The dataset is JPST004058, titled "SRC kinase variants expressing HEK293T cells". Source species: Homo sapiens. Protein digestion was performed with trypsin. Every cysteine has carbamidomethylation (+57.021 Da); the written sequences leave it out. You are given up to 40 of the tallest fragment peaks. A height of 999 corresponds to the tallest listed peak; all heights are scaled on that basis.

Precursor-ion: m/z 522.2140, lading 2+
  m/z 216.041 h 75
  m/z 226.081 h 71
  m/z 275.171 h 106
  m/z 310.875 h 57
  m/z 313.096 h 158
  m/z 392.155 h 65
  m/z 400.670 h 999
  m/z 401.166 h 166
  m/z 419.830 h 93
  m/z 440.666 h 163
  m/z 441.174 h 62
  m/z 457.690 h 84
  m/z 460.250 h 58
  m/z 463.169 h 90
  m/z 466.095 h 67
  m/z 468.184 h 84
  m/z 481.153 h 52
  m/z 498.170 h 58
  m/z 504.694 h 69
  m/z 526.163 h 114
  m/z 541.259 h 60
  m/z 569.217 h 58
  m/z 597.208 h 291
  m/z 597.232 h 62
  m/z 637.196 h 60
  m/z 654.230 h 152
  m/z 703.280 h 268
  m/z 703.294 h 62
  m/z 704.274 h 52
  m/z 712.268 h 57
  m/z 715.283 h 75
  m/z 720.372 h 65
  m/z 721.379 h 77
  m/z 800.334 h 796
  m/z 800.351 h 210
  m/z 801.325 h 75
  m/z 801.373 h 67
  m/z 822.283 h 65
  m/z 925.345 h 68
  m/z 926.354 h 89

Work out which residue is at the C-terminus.
That is lysine (K).

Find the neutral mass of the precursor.
It is 1042.413 Da, since (m/z − 1.00728) × 2 gives that value.

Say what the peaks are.
- y3 +AGK, 275.17
- y5 +AN, 460.25
- y6 +Y[+79.9663], 703.28
- y7 +P, 800.33
- y7 2+, 400.67
- y8 2+ +N, 457.69
- y7-NH3 2+, 392.16
- b2-H2O, 226.08
- b5-H2O, 637.20
- b7-H2O, 822.28
- internal PY[+79.9663]ANA, 597.21
- internal PY[+79.9663]ANAG, 654.23
- immonium Y(ph), 216.04

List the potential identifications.
* ENPY[+79.9663]ANAGK (confident, 99%)

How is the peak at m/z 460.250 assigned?
m/z 460.250 is assigned as y5, that is, the last 5 residues (ANAGK), charge 1+.